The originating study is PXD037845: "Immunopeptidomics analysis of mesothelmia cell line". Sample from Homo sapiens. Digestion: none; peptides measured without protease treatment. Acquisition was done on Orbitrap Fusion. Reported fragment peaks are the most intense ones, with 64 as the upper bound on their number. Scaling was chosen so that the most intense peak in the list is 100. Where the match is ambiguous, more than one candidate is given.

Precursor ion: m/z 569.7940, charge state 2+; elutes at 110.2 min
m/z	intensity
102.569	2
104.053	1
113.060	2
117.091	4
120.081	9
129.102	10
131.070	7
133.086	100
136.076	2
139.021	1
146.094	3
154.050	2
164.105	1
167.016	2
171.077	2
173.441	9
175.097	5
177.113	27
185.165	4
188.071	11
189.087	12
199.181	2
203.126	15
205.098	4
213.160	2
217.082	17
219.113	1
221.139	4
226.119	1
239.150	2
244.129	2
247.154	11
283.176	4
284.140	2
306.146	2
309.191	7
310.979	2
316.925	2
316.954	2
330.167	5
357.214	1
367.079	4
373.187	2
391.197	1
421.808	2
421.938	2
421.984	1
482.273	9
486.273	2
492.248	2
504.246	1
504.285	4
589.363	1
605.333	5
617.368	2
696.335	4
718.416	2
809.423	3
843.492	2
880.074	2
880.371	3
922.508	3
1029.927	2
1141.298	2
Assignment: SELLDKFTW
Chance of being right: 0.99
Modifications: none
Calculated mass: 1137.5706 Da
Bond coverage: 5 of 8
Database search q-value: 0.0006
Protein: Zinc finger CCCH-type antiviral protein 1 (ZC3HAV1, Q7Z2W4)
Protein positions: 765-773
Species: Homo sapiens
Precursor neutral mass: 1137.573 Da
Ions assigned: 120.081 (imm F) | 189.087 (a(2)) | 205.098 (y(1)) | 217.082 (b(2)) | 306.146 (y(2)) | 330.167 (b(3)) | 696.335 (y(5)) | 809.423 (y(6)) | 922.508 (y(7))